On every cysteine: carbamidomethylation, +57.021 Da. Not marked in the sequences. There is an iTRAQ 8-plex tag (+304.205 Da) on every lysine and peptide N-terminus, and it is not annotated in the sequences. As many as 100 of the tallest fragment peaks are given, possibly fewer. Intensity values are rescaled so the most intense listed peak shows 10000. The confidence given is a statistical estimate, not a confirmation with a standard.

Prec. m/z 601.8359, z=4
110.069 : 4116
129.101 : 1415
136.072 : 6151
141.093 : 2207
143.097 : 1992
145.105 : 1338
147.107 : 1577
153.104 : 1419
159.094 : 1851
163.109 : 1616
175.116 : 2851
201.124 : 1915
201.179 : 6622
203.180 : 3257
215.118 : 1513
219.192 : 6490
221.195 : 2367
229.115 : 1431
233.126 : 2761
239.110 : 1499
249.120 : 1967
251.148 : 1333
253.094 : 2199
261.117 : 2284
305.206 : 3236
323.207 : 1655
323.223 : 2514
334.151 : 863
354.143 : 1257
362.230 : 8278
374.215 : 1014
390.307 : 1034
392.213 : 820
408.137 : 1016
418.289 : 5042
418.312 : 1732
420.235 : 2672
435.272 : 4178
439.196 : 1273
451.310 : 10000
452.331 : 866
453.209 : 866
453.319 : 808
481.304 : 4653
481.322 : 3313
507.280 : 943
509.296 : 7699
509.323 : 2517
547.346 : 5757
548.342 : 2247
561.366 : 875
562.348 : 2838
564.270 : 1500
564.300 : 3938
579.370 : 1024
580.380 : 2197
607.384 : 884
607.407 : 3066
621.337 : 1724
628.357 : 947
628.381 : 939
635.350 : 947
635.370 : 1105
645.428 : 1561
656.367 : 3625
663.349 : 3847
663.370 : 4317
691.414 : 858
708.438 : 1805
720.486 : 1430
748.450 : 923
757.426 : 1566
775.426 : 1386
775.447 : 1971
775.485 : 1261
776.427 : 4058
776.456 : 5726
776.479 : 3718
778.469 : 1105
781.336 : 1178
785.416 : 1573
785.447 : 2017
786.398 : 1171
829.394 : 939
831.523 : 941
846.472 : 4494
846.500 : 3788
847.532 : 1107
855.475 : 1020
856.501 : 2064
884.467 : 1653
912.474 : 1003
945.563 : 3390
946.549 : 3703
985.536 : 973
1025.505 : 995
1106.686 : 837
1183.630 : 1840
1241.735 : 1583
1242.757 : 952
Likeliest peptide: DSGVLYEDPYIQIGVK
Assignment confidence: 99%
Other possibilities: none
Formula: C96[13C]14H174N24[15N]2O33
Calculated monoisotopic mass: 2403.3147 Da
Error: -0.1 ppm
Matched intensity: 16%
Bond coverage: 9 of 15
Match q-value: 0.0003
Measured neutral mass: 2403.314 Da
Order not shown by the fragments: Y6-Y10, I11-Q12, G14-V15
Matched peaks: 420.235 b1; 451.310 y1; 481.322 y6++; 507.280 b2; 564.300 b3; 607.407 y3; 635.370 a4; 663.370 b4; 720.486 y4; 748.450 a5; 776.456 b5; 831.523 y5-NH3

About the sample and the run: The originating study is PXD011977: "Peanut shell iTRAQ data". Material from Arachis hypogaea was analysed. Sample conditions: run type: fraction series; material: shell; extract: high-pH reversed-phase peptide fraction; itraq channels: mixed treatment conditions. Proteolysis was carried out with trypsin. Note that the instrument was TripleTOF 5600.